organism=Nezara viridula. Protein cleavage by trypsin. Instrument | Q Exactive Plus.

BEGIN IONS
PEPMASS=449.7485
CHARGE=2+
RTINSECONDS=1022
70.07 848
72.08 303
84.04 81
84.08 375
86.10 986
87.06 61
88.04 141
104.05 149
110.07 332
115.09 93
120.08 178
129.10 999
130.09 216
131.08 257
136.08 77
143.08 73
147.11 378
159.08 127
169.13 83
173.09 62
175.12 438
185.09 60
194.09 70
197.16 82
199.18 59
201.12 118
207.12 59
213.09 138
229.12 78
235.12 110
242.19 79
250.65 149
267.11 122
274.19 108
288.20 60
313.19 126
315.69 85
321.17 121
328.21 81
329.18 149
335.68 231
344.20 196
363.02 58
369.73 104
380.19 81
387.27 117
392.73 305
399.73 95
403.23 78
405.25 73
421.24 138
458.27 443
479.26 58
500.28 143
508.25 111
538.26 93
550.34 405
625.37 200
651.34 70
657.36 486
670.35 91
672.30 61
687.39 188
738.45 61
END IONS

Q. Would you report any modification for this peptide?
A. No reportable modification.

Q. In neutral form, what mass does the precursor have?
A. With 1.00728 as the proton mass, (m/z − 1.00728) × 2 = 897.482 Da.

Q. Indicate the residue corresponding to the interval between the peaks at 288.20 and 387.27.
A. The gap equals 99.07 and corresponds to valine (V), which has a residue mass of 99.07.

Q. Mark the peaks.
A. 175.12: y1 | 288.20: y2 | 387.27: y3 | 550.34: y4 | 687.39: y5 | 344.20: y5(2+) | 392.73: y6(2+) | 421.24: y7(2+) | 194.09: b3-H2O | 87.06: a2 | 70.07: imm P | 72.08: imm V | 86.10: imm L/I | 110.07: imm H | 136.08: imm Y

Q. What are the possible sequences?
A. GGPHYVLR
Certainty: confident
Alternative assignments: -

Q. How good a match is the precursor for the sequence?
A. A theoretical m/z of 449.7483 puts the error at +0.4 ppm.

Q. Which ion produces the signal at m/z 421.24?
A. m/z: 421.24 | Ion: y7(2+) | Description: the last 7 residues (GPHYVLR), charge 2+

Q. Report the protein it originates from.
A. Multifunctional fusion protein (NEZAVI_LOCUS13741, A0A9P0HP40), residues 537 to 544.

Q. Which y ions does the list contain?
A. y1, y2, y3, y4, y5, y6 and y7.